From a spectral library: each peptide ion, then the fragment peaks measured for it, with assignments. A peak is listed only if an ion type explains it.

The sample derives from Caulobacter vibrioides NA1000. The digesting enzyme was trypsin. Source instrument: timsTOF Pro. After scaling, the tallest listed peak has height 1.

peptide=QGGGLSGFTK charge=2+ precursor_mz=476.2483
248.160;0.157 "y2"
282.119;0.025 "b4-H2O"
283.102;0.122 "b4-NH3"
292.130;0.022 "int(SGF)"
315.165;0.024 "int(GGLS)"
395.202;0.038 "b5-H2O"
395.229;0.079 "y3"
396.185;0.067 "b5-NH3"
452.250;0.340 "y4"
482.239;0.029 "b6-H2O"
483.221;0.080 "b6-NH3"
521.272;0.074 "y5-H2O"
539.257;0.111 "b7-H2O"
539.282;1.000 "y5"
540.236;0.035 "b7-NH3"
652.366;0.155 "y6"
686.326;0.129 "b8-H2O"
709.391;0.130 "y7"
766.407;0.134 "y8"
823.431;0.215 "y9"
951.487;0.021 "p"
Match confidence: 99%

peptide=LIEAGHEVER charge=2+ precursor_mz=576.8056
199.183;0.043 "a2"
227.178;0.041 "b2"
243.134;0.042 "int(IE)"
287.136;0.016 "y2-NH3"
304.159;0.043 "y2"
314.173;0.037 "int(IEA)"
324.128;0.018 "int(GHE)"
338.211;0.053 "b3-H2O"
356.215;0.169 "b3"
363.681;0.026 "y6^2"
366.177;0.018 "int(HEV)"
390.195;0.019 "y7-H2O^2"
395.165;0.058 "int(EAGH)"
403.227;0.065 "y3"
423.196;0.031 "int(GHEV)"
520.264;0.148 "y9^2"
520.765;0.172 "y9^2+i"
532.271;0.198 "y4"
669.332;0.132 "y5"
726.355;0.531 "y6"
780.357;0.029 "y7-NH3"
797.392;0.515 "y7"
908.422;0.594 "y8-H2O"
926.429;1.000 "y8"
1039.522;0.126 "y9"
1152.603;0.644 "p"
Match confidence: 99%

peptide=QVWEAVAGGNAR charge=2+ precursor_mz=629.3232
200.140;0.076 "a2"
387.167;0.102 "int(WEA)"
396.205;0.077 "b3-H2O"
397.187;0.213 "b3-NH3"
414.220;0.122 "b3"
474.240;0.397 "y5"
515.759;0.122 "y10^2"
525.247;0.092 "b4-H2O"
526.228;0.164 "b4-NH3"
543.261;0.066 "b4"
545.279;0.682 "y6"
614.295;0.233 "b5"
644.349;0.550 "y7"
715.384;0.468 "y8"
844.430;0.299 "y9"
1030.526;1.000 "y10"
1257.643;0.211 "p"
Match confidence: 99%

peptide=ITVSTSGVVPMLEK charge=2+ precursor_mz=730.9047
229.100;0.036 "int(PM)"
270.147;0.052 "int(TVS-H2O)"
276.152;0.054 "y2"
288.154;0.037 "int(TVS)"
296.196;0.207 "b3-H2O"
333.137;0.040 "int(STSG)"
373.243;0.037 "a4"
383.226;0.062 "b4-H2O"
389.238;0.156 "y3"
401.239;0.105 "b4"
471.229;0.111 "int(PMLE)"
484.274;0.144 "b5-H2O"
502.285;0.036 "b5"
520.280;0.080 "y4"
522.282;0.069 "y10-NH3^2"
574.295;0.036 "y11^2"
599.322;0.090 "y5-H2O"
617.331;1.000 "y5"
623.840;0.042 "y12^2"
628.327;0.091 "b7-H2O"
646.338;0.060 "b7"
716.403;0.354 "y6"
727.406;0.059 "b8-H2O"
745.421;0.068 "b8"
815.475;0.083 "y7"
826.467;0.054 "b9-H2O"
844.479;0.092 "b9"
872.492;0.557 "y8"
959.521;0.221 "y9"
1060.565;0.283 "y10"
1129.596;0.091 "y11-H2O"
1147.608;0.446 "y11"
1246.689;0.032 "y12"
1347.714;0.124 "y13"
Match confidence: 99%